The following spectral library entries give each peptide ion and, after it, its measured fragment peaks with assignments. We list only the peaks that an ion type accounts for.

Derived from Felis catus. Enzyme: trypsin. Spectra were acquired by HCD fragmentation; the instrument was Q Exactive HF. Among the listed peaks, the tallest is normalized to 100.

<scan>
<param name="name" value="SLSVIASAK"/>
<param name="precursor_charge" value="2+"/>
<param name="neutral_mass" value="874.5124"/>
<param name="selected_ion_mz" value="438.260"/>
<Mz>72.082 84.082 86.097 129.102 130.087 147.113 159.113 173.129 185.128 185.165 187.107 201.124 213.160 218.150 270.145 300.192 305.182 376.219 489.305 588.375 675.405</Mz>
<height>42 13 100 14 2 9 7 97 2 18 6 18 6 6 2 6 10 11 10 2 14</height>
<ann>"imm. V" "imm. K-NH3" "imm. L/I" "y1-H2O" "y1-NH3" "y1" "internal SV-CO" "a2" "internal IA" "internal VI-CO" "internal SV" "b2" "internal VI" "y2" "b3-H2O" "internal LSV" "y3" "y4" "y5" "y6" "y7"</ann>
</scan>
Conf.: firm